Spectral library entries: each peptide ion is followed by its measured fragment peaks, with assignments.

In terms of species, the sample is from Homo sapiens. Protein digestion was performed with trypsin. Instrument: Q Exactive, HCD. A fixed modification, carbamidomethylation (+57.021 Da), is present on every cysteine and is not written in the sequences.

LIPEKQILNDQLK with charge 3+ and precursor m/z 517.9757
1228.683[5] <y10>
1179.635[3]
1099.645[15] <y9>
1066.550[4]
971.550[23] <y8>
954.522[14] <y8-NH3>
953.541[5] <y8-H2O>
938.494[4]
843.492[30] <y7>
732.440[3]
730.408[35] <y6>
709.424[4] <b6>
663.373[47] <y11^2>
661.284[3]
654.859[6] <y11-NH3^2>
617.324[31] <y5>
614.847[6] <y10^2>
605.842[5] <y10-H2O^2>
600.300[3] <y5-NH3>
596.339[13] <internal-PEKQI>
584.306[4]
568.347[3]
550.327[21] <y9^2>
533.780[4]
503.282[9] <y4>
501.232[5]
483.256[19] <internal-PEKQ>
478.263[4]
471.220[5] <internal-LNDQ>
469.752[3]
465.245[5]
460.223[4]
442.585[23] <y11^3>
414.199[3]
403.229[11]
388.254[7] <y3>
371.228[5] <y3-NH3>
370.244[5] <y3-H2O>
358.135[5] <internal-NDQ>
355.197[12] <internal-PEK>
341.218[15] <internal-ILN>
332.705[3]
306.108[5]
303.879[3]
298.673[3]
287.135[3]
284.676[14]
276.162[3]
260.197[8] <y2>
240.134[13]
227.175[19] <b2>
227.102[19] <internal-PE>
222.123[3]
199.180[100] <a2>
199.108[16] <internal-PE-CO>
175.119[12]
147.113[14] <y1>
136.076[8]
130.086[7] <y1-NH3>
129.102[38] <y1-H2O>
120.081[4]
110.071[3]
102.055[3] <imm(E)>
101.071[5] <imm(Q)>
How sure: secure, 99%

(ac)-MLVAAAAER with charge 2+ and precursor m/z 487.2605
800.461[8] <y8>
687.377[38] <y7>
588.309[100] <y6>
571.283[1] <y6-NH3>
517.272[35] <y5>
500.245[1] <y5-NH3>
457.247[5] <b4>
446.235[15] <y4>
429.208[2] <y4-NH3>
386.210[12] <b3>
375.198[7] <y3>
374.171[5]
358.216[3] <a3>
358.172[3] <y3-NH3>
304.161[2] <y2>
287.142[46] <b2>
285.154[1] <internal-AAAA>
284.196[2] <internal-LVA>
245.128[2]
242.149[1] <internal-VAA>
214.118[2] <internal-AAA>
213.160[7] <internal-LV>
208.161[1]
201.087[2] <internal-AE>
185.165[14] <internal-LV-CO>
175.119[12] <y1>
174.058[5] <b1>
171.113[3] <internal-VA>
158.092[2] <y1-NH3>
146.063[4] <a1>
143.118[3] <internal-VA-CO>
143.081[2] <internal-AA>
129.102[3]
120.081[2]
104.053[3] <imm(M)>
How sure: secure, 99%

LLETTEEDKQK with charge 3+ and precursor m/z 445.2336
978.472[31] <y8>
877.425[35] <y7>
776.377[31] <y6>
758.370[7] <y6-H2O>
719.375[30]
661.340[34]
655.377[32]
647.334[28] <y5>
629.323[8] <y5-H2O>
610.801[9] <y10^2>
554.257[12] <y9^2>
549.271[15]
545.256[34] <y9-H2O^2>
518.292[14] <y4>
489.740[21] <y8^2>
489.293[29]
439.216[17] <y7^2>
436.224[29]
427.230[18]
403.266[14] <y3>
402.196[9]
379.688[8] <y6-H2O^2>
361.197[8]
359.028[42]
357.174[19]
331.175[10]
314.134[10]
299.215[10]
299.135[9]
296.124[9]
287.171[14]
281.124[7]
275.172[10] <y2>
270.144[9]
268.129[8]
258.145[12] <y2-NH3>
257.161[8] <y2-H2O>
243.134[22]
240.134[8]
231.097[12]
227.175[28] <b2>
218.150[11]
215.139[28]
213.087[13]
211.108[7]
204.134[8]
203.103[22]
201.123[31]
201.087[12]
200.139[7]
199.180[82] <a2>
195.077[8]
185.092[21]
183.113[27]
175.119[8]
171.113[22]
147.113[42] <y1>
143.118[41]
140.070[12]
136.076[8]
130.086[29] <y1-NH3>
129.102[100] <y1-H2O>
120.081[11]
102.055[23] <imm(E)>
How sure: secure, 99%

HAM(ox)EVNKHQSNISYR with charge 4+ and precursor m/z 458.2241
1004.486[5] <y8>
987.461[3] <y8-NH3>
867.427[8] <y7>
850.401[2] <y7-NH3>
826.386[3] <b7>
739.372[11] <y6>
732.398[3]
652.340[14] <y5>
646.792[11] <b11^2>
638.281[5] <b11-NH3^2>
629.273[2]
623.814[4] <y10^2>
614.795[7]
606.280[5]
589.772[6] <b10^2>
584.249[4] <b5>
548.281[8]
538.298[24] <y4>
502.749[6] <y8^2>
485.181[26] <b4>
482.225[4] <b8^2>
473.222[15] <b8-H2O^2>
459.895[2]
454.217[7]
441.222[9]
435.199[3]
432.885[2]
427.215[4]
425.214[100] <y3>
421.182[8] <b4-CH4SO>
408.186[3] <y3-NH3>
393.516[3] <b10^3>
366.702[3]
356.139[8] <b3>
338.182[24] <y2>
338.127[5] <b3-H2O>
327.495[5]
321.156[5] <y2-NH3>
292.140[2] <b3-CH4SO>
278.631[11]
274.129[9]
269.626[8]
266.124[3] <internal-HQ>
258.144[3]
251.102[2] <internal-SY>
246.156[6]
243.094[4] <b4^2>
237.626[3]
231.124[9]
223.108[9] <internal-SY-CO>
211.095[4]
209.103[25] <b2>
209.093[2]
208.497[2]
183.113[4]
181.108[7] <a2>
175.119[23] <y1>
158.092[5] <y1-NH3>
138.066[2]
136.075[5] <imm(Y)>
129.102[5]
110.071[46] <imm(H)>
102.055[5] <imm(E)>
101.071[5] <imm(Q)>
How sure: secure, 99%